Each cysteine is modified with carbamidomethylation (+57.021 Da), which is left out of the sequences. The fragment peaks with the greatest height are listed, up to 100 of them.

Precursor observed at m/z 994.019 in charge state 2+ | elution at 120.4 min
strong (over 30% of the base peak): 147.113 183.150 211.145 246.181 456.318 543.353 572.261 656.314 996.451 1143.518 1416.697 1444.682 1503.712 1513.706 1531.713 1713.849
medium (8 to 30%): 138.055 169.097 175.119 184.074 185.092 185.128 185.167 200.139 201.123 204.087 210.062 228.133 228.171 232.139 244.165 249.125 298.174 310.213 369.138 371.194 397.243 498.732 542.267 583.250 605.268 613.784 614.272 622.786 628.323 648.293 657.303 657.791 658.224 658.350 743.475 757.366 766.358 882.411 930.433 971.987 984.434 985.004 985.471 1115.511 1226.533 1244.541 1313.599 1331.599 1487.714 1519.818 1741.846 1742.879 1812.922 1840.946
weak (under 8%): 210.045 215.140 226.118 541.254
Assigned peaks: 147.113 y(1), 246.181 y(2), 456.318 y(4), 543.353 y(5), 743.475 y(7), 542.267 b(5), 656.314 b(6), 882.411 b(8), 996.451 b(9), 498.732 b(9)^2+, 1143.518 b(10), 572.261 b(10)^2+, 622.786 b(11)^2+, 1331.599 b(12), 1444.682 b(13), 1531.713 b(14), 766.358 b(14)^2+, 1741.846 b(16), 1840.946 b(17), 228.171 y(2)-H2O, 369.138 b(4)-NH3, 1226.533 b(11)-H2O, 613.784 b(11)-H2O^2+, 614.272 b(11)-NH3^2+, 1313.599 b(12)-H2O, 657.303 b(12)-H2O^2+, 657.791 b(12)-NH3^2+, 1513.706 b(14)-H2O, 757.366 b(14)-H2O^2+, 1503.712 a(14), 1713.849 a(16), 1812.922 a(17), 985.004 parent-H2O^2+, 183.150 int(PI-CO), 185.092 int(SP), 201.123 int(SL), 211.145 int(PI), 249.125 int(FT), 298.174 int(LSP), 310.213 int(PIV), 397.243 int(SPIV)
Sequence: (ac)-ATGNRNPENFTSLSPIVK
Probability: 99%
Modified residues: acetylation on the N-terminus | Chemical formula: C86H139N25O29 | Calculated monoisotopic mass: 1986.0171 Da | Matched intensity: 74% | Bonds covered: 11 of 17 | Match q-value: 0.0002 | Protein's organism: Caenorhabditis elegans

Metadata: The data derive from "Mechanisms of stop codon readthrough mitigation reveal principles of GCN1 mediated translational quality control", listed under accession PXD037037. Species in the dataset: Caenorhabditis elegans and Homo sapiens. Digestion of the proteins employed trypsin. Instrument: Q Exactive HF, HCD.